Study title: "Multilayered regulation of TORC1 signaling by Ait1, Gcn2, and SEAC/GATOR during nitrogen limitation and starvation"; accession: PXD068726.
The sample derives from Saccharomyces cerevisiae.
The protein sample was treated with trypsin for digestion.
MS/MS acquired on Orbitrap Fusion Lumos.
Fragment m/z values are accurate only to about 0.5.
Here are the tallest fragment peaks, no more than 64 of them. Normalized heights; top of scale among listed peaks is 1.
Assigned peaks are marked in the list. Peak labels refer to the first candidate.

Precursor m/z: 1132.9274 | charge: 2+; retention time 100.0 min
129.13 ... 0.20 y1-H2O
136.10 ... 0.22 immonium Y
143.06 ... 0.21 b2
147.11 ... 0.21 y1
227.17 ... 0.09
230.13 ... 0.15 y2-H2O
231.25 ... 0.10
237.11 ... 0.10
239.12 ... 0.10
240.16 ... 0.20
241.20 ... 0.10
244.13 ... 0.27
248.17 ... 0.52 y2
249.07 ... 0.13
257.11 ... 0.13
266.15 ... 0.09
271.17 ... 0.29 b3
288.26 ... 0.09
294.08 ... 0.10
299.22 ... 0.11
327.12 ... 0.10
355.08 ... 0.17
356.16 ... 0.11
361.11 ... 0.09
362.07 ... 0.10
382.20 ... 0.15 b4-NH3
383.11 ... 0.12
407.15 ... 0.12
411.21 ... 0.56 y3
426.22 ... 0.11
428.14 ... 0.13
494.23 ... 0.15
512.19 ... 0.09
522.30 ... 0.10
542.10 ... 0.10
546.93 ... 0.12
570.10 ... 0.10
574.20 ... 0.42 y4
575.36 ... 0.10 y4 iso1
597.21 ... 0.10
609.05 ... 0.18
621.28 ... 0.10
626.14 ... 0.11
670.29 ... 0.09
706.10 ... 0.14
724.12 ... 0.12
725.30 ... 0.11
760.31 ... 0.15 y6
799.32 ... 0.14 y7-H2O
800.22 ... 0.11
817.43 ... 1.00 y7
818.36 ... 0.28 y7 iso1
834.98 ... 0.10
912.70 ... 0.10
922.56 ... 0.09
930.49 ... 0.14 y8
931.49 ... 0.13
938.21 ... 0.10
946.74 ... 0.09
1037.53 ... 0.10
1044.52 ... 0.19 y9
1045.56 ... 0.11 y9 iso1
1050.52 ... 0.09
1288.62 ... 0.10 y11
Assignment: AAQQDS[+79.9663]S[+79.9663]EDENIGGEYYTK, 99%
Elemental formula: C87H131N23O44P2
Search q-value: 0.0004
Protein match: Ubiquitin carboxyl-terminal hydrolase 1 (UBP1, P25037)
Protein's organism: Saccharomyces cerevisiae
Order not fixed by the main ion series: Q4-E8, D9-E10, G14-E15